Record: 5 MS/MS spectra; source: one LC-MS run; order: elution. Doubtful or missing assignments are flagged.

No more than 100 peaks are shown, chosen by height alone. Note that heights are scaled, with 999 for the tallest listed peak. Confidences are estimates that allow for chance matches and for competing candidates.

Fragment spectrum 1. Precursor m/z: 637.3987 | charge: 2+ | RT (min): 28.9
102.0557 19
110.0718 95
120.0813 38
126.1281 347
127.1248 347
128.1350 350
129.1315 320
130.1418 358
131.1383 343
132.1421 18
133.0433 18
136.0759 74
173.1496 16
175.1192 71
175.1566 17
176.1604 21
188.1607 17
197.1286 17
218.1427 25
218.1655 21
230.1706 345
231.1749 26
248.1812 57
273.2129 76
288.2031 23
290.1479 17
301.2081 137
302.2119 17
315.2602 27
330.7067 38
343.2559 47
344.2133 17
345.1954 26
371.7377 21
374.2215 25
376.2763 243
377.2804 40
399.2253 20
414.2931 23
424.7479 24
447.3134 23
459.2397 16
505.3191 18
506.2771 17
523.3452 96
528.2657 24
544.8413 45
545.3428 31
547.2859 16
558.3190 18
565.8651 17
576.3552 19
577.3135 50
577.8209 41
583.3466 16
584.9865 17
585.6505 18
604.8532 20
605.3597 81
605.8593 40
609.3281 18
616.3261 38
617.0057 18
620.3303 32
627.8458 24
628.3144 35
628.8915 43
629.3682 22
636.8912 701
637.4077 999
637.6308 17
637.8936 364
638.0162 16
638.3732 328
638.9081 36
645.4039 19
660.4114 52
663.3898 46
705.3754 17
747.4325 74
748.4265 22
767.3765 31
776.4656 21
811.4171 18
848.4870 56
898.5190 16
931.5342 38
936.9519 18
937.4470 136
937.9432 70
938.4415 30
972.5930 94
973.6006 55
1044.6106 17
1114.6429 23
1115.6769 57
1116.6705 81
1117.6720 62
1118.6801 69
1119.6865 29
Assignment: [TMT6plex]-IALENQK[TMT6plex]
Chance of being right: 75%
Fragment ions: E immonium (102.0557), reporter ion (126.1281), reporter ion (127.1248), reporter ion (128.1350), reporter ion (129.1315), reporter ion (130.1418), reporter ion (131.1383), reporter ion isotope (132.1421), intact tag (230.1706), intact tag isotope (231.1749), a_1 (315.2602), b_1 (343.2559), y_4++ (374.2215), y_1 (376.2763), y_1 isotope (377.2804), b_2 (414.2931), precursor-NH3++ (628.8915), y_4 (747.4325), b_6 (898.5190), y_6 (931.5342)

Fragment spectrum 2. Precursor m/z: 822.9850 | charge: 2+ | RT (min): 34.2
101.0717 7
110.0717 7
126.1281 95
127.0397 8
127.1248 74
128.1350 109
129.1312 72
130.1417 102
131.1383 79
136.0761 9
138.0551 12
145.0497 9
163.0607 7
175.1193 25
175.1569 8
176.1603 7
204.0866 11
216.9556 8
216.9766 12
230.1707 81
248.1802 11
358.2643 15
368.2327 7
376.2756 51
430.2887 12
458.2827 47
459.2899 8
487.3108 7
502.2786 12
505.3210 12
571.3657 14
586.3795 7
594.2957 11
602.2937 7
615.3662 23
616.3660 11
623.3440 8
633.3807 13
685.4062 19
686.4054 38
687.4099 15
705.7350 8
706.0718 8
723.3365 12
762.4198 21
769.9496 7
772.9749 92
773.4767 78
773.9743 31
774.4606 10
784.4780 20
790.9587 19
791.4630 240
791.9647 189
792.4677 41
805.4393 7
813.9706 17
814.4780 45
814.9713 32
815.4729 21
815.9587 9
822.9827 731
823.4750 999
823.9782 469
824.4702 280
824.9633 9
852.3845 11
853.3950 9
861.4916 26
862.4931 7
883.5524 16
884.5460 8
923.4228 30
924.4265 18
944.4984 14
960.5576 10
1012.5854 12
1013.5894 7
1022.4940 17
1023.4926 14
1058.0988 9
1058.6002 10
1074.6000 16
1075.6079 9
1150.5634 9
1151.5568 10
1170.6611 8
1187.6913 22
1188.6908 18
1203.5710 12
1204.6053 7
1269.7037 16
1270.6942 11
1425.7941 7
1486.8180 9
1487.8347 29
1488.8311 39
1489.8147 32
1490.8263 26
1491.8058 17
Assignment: unidentified

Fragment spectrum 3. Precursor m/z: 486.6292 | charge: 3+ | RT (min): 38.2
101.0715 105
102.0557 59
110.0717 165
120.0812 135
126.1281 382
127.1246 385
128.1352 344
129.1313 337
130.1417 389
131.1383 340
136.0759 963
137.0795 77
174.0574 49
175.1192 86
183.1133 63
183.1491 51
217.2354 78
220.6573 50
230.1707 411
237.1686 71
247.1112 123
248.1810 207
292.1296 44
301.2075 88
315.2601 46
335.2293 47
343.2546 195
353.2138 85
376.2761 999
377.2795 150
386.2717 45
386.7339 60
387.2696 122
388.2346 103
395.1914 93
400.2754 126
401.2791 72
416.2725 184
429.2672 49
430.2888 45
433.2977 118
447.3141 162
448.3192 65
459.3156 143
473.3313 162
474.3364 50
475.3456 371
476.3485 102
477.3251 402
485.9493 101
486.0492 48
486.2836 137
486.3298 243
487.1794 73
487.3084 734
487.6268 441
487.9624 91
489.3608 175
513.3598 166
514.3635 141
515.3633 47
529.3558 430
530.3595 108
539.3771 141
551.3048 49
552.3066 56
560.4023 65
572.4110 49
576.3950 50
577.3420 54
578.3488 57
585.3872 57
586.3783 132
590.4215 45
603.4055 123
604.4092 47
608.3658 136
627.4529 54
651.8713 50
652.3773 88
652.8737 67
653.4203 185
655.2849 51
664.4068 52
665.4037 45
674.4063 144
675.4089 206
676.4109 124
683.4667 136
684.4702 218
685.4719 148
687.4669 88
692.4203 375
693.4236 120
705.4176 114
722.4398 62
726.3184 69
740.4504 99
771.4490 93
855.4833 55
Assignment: [TMT6plex]-SVIYYQVK[TMT6plex]
Chance of being right: 90%
Mods: a TMT 6/10/11-plex tag on the N-terminus and a TMT 6/10/11-plex tag on K8
Mass error: -2.6 ppm
Share of listed intensity explained: 45%
Backbone bonds with an ion: 6 of 7
Fragment ions: Q immonium (101.0715), reporter ion (126.1281), reporter ion (127.1246), reporter ion (128.1352), reporter ion (129.1313), reporter ion (130.1417), reporter ion (131.1383), Y immonium (136.0759), Y immonium isotope (137.0795), intact tag (230.1707), y_1 (376.2761), y_1 isotope (377.2795), b_2 (416.2725), y_2 (475.3456), y_2 isotope (476.3485), b_3 (529.3558), b_3 isotope (530.3595), y_3-NH3 (586.3783), y_3 (603.4055), y_3 isotope (604.4092), b_4-H2O (674.4063), b_4 (692.4203), b_4 isotope (693.4236), b_5 (855.4833)

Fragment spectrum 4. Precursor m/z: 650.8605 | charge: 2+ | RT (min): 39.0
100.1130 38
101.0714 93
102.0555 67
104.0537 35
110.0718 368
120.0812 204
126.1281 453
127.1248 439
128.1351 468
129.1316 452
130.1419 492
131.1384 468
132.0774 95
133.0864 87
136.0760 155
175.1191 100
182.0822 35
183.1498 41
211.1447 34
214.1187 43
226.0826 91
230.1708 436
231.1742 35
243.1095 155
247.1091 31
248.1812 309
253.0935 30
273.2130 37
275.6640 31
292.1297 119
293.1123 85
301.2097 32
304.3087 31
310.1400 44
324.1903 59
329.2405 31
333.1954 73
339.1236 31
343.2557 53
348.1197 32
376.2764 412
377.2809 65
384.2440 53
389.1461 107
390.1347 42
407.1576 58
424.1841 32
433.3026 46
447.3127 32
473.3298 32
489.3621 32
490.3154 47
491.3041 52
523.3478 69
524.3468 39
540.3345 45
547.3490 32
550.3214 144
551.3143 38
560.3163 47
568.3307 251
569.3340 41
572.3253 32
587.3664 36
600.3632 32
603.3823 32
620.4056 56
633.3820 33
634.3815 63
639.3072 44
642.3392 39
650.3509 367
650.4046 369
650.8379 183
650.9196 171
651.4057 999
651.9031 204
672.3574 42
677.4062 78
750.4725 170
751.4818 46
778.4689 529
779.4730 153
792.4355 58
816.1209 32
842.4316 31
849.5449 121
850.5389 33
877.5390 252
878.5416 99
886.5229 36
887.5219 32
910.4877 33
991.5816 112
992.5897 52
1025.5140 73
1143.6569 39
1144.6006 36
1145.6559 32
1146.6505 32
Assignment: not identified

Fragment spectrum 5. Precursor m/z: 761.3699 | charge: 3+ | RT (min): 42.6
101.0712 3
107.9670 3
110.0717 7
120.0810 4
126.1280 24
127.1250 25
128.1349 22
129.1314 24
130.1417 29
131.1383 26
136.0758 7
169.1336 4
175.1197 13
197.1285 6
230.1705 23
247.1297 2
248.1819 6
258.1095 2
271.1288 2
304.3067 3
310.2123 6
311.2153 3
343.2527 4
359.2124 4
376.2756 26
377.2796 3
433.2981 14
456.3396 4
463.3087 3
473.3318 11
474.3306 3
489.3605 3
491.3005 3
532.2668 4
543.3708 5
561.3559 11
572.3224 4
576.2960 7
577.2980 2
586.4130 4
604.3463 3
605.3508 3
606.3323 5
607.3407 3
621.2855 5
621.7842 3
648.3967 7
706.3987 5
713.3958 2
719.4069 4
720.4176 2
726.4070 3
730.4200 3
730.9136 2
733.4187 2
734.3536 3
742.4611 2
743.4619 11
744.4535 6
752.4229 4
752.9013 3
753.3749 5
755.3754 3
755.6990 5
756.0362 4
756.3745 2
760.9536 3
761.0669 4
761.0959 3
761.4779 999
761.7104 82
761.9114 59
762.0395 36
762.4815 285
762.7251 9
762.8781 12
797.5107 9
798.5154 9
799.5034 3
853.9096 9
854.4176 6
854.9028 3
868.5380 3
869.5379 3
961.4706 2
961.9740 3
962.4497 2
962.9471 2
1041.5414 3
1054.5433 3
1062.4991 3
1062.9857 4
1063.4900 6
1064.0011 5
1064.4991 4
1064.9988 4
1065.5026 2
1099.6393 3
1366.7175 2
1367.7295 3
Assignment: no confident match

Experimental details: The biological material was derived from Rattus norvegicus. Conditions of this sample: material: adenohypophysis; multiplexed conditions: negative control and GnRH (gonadorelin) treated. Protease used: trypsin. Fragmentation: HCD; instrument: Q Exactive HF.